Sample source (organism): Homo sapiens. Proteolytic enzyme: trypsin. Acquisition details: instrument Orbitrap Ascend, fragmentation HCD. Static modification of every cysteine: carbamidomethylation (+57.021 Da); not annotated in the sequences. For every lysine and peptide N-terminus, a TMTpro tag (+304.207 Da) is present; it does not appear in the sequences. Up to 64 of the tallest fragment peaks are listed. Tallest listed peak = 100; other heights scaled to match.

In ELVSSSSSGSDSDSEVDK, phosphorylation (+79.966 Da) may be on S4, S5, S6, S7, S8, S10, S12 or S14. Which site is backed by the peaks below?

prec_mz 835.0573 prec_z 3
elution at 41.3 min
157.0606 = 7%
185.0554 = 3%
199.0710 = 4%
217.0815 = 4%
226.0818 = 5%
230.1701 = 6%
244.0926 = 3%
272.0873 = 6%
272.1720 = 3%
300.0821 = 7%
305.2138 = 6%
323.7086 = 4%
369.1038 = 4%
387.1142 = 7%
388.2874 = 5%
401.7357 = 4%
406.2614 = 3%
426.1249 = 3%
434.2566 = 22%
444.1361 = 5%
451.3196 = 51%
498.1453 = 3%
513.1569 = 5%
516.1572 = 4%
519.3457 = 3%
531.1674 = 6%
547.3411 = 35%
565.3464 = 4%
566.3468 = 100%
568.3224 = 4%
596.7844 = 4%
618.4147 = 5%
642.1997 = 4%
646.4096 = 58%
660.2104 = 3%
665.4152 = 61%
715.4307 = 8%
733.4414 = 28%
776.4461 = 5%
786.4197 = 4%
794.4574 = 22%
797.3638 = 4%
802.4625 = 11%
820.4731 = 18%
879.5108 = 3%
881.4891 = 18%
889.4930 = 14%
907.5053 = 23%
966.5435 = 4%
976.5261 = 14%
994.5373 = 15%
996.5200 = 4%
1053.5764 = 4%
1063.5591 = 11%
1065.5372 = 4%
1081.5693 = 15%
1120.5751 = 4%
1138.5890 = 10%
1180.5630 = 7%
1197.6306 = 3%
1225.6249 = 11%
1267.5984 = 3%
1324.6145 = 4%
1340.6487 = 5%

On the basis of b10 at 1225.6249 and b11 at 1340.6487, the site that fits is S12, not S10. It is S12, and not S14, that fits y5 at 881.4891 and y6 at 996.5200. The evidence from b8 at 1081.5693, b9 at 1138.5890 and b10 at 1225.6249 fits S12 and not S8. Modification site S12, peptide ELVSSSSSGSDS(+79.97)DSEVDK.

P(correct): 99%
Assigned peaks:
internal SE-H2O: 199.0710
internal SE: 217.0815
intact tag: 305.2138
a1: 406.2614
b1: 434.2566
y1: 451.3196
a2: 519.3457
b2: 547.3411
y2: 566.3468
a3: 618.4147
b3: 646.4096
y3: 665.4152
b4-H2O: 715.4307
b4: 733.4414
y4-H2O: 776.4461
y4: 794.4574
b5-H2O: 802.4625
b5: 820.4731
a6: 879.5108
y5: 881.4891
b6-H2O: 889.4930
b6: 907.5053
a7: 966.5435
b7-H2O: 976.5261
b7: 994.5373
y6: 996.5200
a8: 1053.5764
b8-H2O: 1063.5591
y7-H3PO4: 1065.5372
b8: 1081.5693
b9-H2O: 1120.5751
b9: 1138.5890
y8-H3PO4: 1180.5630
a10: 1197.6306
b10: 1225.6249
y9-H3PO4: 1267.5984
y10-H3PO4: 1324.6145
b11: 1340.6487